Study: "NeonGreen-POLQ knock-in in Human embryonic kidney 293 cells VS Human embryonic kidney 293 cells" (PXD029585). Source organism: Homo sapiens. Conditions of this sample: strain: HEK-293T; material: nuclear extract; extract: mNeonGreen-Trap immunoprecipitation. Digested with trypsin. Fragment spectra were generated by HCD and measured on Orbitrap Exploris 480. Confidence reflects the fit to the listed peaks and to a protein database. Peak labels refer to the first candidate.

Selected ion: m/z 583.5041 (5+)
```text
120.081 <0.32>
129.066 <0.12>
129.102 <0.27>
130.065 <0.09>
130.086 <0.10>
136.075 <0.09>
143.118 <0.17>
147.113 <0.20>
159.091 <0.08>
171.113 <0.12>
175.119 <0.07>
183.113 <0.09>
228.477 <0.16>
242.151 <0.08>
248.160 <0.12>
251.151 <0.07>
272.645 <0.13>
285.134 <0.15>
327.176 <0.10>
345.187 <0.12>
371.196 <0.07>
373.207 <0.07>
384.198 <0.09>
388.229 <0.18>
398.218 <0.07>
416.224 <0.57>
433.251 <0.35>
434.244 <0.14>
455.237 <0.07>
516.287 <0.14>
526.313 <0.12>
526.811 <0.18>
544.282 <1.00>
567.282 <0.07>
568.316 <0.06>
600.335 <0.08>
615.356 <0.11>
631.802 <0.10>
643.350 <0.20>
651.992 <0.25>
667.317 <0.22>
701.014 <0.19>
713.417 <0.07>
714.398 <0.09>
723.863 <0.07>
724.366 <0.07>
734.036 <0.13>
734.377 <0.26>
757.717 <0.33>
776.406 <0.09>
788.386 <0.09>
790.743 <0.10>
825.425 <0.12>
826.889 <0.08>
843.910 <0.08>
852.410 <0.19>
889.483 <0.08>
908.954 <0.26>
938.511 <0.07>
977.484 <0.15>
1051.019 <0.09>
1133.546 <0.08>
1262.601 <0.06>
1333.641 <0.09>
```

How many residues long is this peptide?
25 residues in total.

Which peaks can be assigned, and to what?
120.081 F immonium
129.102 y1-18
130.086 y1-17
143.118 int(VA-28)
147.113 y1
159.091 W immonium
171.113 int(VA)
242.151 int(LQ)
248.160 y2
251.151 int(HL)
272.645 b5^2
285.134 int(FH)
327.176 b3-18
345.187 b3
388.229 a4
398.218 b4-18
416.224 b4
434.244 y3
455.237 int(AVFH)
516.287 a5
544.282 b5
567.282 y9^2
615.356 a6
631.802 y10^2
643.350 b6
651.992 y16^3
667.317 y11^2
701.014 y17^3
723.863 y12^2
724.366 y12^2 M+1
734.036 y18^3
734.377 y18^3 M+1
757.717 y19^3
776.406 y6
788.386 y13^2
790.743 y20^3
852.410 y14^2
889.483 y7
908.954 y15^2
977.484 y16^2
1051.019 y17^2
1133.546 y9
1262.601 y10
1333.641 y11

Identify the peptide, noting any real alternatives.
RTSAQVAVFHLQEIAEDELARDWTK (99%)